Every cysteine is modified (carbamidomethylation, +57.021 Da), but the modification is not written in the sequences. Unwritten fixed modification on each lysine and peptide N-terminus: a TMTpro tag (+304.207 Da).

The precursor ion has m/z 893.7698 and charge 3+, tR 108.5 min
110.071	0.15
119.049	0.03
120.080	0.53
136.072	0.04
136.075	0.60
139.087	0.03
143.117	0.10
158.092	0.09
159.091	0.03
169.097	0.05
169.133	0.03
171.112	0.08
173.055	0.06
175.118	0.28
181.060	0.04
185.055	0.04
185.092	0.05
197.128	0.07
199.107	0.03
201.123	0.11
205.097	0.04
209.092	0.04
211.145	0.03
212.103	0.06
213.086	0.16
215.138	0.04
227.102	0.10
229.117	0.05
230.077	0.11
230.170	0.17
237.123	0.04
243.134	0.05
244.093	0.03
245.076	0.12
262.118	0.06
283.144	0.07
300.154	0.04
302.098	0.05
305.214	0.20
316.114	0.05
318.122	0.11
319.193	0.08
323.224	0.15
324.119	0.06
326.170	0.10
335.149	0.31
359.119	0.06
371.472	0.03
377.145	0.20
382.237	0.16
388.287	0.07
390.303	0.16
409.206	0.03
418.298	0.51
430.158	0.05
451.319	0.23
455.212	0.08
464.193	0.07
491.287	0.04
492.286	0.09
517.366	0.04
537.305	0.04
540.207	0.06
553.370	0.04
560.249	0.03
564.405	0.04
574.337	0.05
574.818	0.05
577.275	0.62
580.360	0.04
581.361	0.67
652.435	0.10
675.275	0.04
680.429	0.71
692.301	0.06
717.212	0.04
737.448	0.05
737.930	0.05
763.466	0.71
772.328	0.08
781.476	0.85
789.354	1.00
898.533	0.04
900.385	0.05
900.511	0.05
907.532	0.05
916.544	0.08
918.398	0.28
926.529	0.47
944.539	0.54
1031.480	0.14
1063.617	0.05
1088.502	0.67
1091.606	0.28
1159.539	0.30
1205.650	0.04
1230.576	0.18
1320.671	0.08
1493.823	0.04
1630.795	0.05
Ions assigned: 789.354 is y6 | 781.476 is b4 | 680.429 is b3 | 763.466 is b4-18 | 1088.502 is y9 | 581.361 is b2 | 577.275 is y4 | 136.075 is immonium Y | 944.539 is b5 | 120.080 is immonium F | 418.298 is b1 | 926.529 is b5-18 | 335.149 is y2 | 1159.539 is y10 | 175.118 is y1 | 1091.606 is b6 | 918.398 is y7 | 305.214 is cleaved tag | 377.145 is FGGD internal | 1230.576 is y11 | 213.086 is PD internal | 390.303 is a1 | 1031.480 is y8 | 245.076 is DE internal | 201.123 is VT internal | 318.122 is y2-17 | 230.077 is GGD internal | 652.435 is a3 | 227.102 is EP internal | 326.170 is PDL internal | 143.117 is GL-28 internal | 158.092 is y1-17 | 171.112 is GL internal | 455.212 is LEPD internal | 772.328 is y6-17 | 916.544 is a5 | 1320.671 is b9 | 464.193 is y3 | 692.301 is y5 | 173.055 is GD internal | 359.119 is GGDE internal | 262.118 is FGG internal | 1063.617 is a6 | 1630.795 is b13-18 | 185.092 is PD-28 internal | 229.117 is DL internal | 243.134 is LE internal | 316.114 is DEA internal | 302.098 is GDE internal | 900.385 is y7-18 | 209.092 is EP-18 internal | 1205.650 is b8 | 675.275 is y5-17 | 205.097 is FG internal | 300.154 is GLE internal | 215.138 is LE-28 internal | 553.370 is a2 | 560.249 is y4-17 | 199.107 is EP-28 internal
Proposed peptide: LYVTYFGGDEAAGLEPDLECR (firm)
Modified residues: only the fixed ones | Elemental formula: C113[13C]7H180N26[15N]2O39S | Precursor error: +0.6 ppm | Matched intensity: 83% | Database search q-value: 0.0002 | From protein: Alanine--tRNA ligase, cytoplasmic (Aars1, Q8BGQ7) | Location: 133-153 | Species: Mus musculus | Residues whose order the peaks leave open: none

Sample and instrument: Derived from Mus musculus. Recorded for this sample: material: chondrocytes; extract: total protein (unenriched); fraction: 03. Proteins were cut into peptides with trypsin. Acquisition was done on Orbitrap Fusion Lumos.